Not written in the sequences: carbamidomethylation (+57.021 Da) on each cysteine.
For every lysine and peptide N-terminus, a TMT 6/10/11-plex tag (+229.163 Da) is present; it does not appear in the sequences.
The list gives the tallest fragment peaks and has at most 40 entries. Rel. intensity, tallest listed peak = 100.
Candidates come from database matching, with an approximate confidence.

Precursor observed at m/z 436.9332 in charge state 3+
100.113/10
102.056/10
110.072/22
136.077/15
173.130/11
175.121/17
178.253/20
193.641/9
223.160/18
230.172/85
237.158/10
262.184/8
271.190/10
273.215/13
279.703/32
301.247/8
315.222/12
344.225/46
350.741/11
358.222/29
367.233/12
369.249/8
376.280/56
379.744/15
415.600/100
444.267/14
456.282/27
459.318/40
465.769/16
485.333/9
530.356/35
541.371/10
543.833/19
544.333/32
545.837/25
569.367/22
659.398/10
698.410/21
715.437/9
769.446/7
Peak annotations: 376.28: y1 +K, 193.64: b1++ +R, 237.16: b2++ +S, 715.44: b4 +IE, 358.22: b4++, 459.32: y2-CH4SO, 530.36: y3-CH4SO, 659.40: y4-CH4SO, 456.28: b2-NH3, 569.37: b3-NH3, 698.41: b4-NH3, 769.45: b5-NH3, 415.60: parent-CH4SO+++, 102.06: imm. E, 230.17: intact tag
Suggested sequence: RSIEAM[Oxidation]K, probability 99%
Calculated monoisotopic mass: 1307.7637 Da
Explained intensity: 53%
From protein: Radical SAM domain protein (Dhaf_3861, B8FS89)
Protein's organism: Desulfitobacterium hafniense
Neutral mass: 1307.778 Da

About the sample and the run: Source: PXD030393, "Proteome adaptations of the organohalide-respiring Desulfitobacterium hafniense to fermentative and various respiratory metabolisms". Organism of origin: Desulfitobacterium hafniense DCB-2. Sample details: strain: DCB-2; material: cells; extract: OFF-Gel peptide fraction; fraction: 12. Protein digestion was performed with trypsin. Acquisition: HCD on Orbitrap Fusion Lumos.